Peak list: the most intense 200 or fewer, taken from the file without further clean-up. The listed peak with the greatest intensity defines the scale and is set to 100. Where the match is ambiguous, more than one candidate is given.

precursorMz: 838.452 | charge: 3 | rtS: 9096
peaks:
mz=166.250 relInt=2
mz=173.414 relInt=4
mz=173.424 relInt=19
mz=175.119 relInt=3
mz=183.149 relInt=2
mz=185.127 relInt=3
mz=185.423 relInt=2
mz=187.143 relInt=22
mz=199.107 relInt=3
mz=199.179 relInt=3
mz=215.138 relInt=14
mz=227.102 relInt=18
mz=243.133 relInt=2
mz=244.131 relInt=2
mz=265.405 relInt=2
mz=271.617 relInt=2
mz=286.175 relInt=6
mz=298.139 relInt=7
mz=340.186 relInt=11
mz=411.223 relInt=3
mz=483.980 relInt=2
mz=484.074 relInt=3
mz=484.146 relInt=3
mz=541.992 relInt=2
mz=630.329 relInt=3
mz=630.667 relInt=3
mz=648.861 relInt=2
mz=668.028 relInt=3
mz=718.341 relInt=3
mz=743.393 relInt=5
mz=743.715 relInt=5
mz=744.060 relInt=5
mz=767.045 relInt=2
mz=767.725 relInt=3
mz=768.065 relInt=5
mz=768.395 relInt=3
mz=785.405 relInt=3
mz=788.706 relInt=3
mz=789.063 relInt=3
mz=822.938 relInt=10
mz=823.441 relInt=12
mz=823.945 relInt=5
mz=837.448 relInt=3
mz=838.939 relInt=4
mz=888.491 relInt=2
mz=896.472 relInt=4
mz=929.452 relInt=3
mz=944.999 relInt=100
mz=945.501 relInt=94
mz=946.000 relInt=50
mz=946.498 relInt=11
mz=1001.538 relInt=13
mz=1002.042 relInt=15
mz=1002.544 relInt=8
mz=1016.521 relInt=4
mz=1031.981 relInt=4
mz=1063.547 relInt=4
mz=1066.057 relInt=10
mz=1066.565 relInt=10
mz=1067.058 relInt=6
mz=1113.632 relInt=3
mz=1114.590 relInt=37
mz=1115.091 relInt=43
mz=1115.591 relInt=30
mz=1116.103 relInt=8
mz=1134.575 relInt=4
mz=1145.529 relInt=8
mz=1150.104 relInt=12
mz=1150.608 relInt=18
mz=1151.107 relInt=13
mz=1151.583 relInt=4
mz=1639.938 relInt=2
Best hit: TIAPELPFPLQFIELTENRER
How sure: very likely
Close rivals: -
Mods: none; Molecular formula: C115H181N29O34; Monoisotopic mass: 2512.3326 Da; Explained intensity: 80%; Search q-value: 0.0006; Protein match: Ribonuclease Z (rnz, A0ABV2FX19); Position in protein: 103-123; Organism: Enterocloster citroniae
Ions assigned: y1 (175.119), y13(2+) (822.938), y14(2+) (896.472), y15(2+) (944.999), y16(2+) (1001.538), y17(2+) (1066.057), y18(2+) (1114.590), y18(3+) (743.393), y19(2+) (1150.104), b2 (215.138), b3 (286.175), a2 (187.143), int IA (185.127), int PE-CO (199.107), int PE (227.102), int EL (243.133), int APE (298.139), int PEL (340.186), int IAPE (411.223), y13(2+) iso1 (823.441), y13(2+) iso2 (823.945), y15(2+) iso1 (945.501), y15(2+) iso2 (946.000), y15(2+) iso3 (946.498), y16(2+) iso1 (1002.042), y16(2+) iso2 (1002.544), y17(2+) iso1 (1066.565), y17(2+) iso2 (1067.058), y18(2+) iso1 (1115.091), y18(2+) iso2 (1115.591), y19(2+) iso1 (1150.608), y19(2+) iso2 (1151.107)

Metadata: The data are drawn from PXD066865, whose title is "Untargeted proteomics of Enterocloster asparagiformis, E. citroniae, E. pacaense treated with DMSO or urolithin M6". Recorded for this sample: material: cell lysate; treatment: vehicle (DMSO); time: 4 h. Digestion: trypsin. Instrument | Orbitrap Fusion.